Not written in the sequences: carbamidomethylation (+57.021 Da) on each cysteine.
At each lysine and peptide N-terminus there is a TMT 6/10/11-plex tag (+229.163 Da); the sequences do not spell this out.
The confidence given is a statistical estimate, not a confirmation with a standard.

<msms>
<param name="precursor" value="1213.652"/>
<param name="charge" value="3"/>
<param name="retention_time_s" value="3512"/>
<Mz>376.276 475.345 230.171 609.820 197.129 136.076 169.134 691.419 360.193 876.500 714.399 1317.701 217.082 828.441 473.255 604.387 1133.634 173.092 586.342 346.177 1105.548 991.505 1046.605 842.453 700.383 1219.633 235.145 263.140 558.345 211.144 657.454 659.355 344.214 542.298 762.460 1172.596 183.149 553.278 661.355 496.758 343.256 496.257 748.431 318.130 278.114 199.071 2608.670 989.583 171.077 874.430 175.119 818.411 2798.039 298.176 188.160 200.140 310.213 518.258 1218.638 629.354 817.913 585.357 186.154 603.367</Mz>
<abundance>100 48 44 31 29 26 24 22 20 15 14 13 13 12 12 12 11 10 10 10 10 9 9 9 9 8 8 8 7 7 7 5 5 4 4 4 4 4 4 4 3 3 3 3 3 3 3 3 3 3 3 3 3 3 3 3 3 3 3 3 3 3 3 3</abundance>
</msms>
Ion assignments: y1 (376.28), y2 (475.35), y3 (604.39), y4 (691.42), y5 (762.46), y6 (876.50), y7 (989.58), y8 (1046.61), y9 (1133.63), b2 (473.26), b3 (586.34), b4 (714.40), b5 (828.44), b6 (991.51), b7 (1105.55), b8 (1218.64), b9 (1317.70), a3 (558.35), internal PV-CO (169.13), internal TA (173.09), internal PV (197.13), internal TD-H2O (199.07), internal TD (217.08), internal VY-CO (235.15), internal VY (263.14), internal NY (278.11), internal TPV (298.18), internal TDT (318.13), internal PVY (360.19), imm. Y (136.08), cleaved tag (230.17)
Interpretation: ENLQNYNLVTDTPVYVTALQSGINASEVK (confidence 0.98)
Modified residues: only the fixed ones; Elemental formula: C155[13C]8H262N38[15N]2O53; Cleavages seen: 17 of 28; Organism: Mus musculus; Precursor neutral mass: 3637.934 Da; Order not fixed by the main ion series: E1-N2, T10-Q20

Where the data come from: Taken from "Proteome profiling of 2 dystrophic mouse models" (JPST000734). The material is from Mus musculus. Recorded for this sample: strain: C57BL/6 background; material: tibialis anterior muscle; health: mixed: healthy and Duchenne muscular dystrophy models; time: 80 weeks of age; multiplexed genotypes: wild type, mdx, mdx52 (3 mice each); fraction: IEF fraction 01. Digest: trypsin. Run on Q Exactive, fragmented with HCD.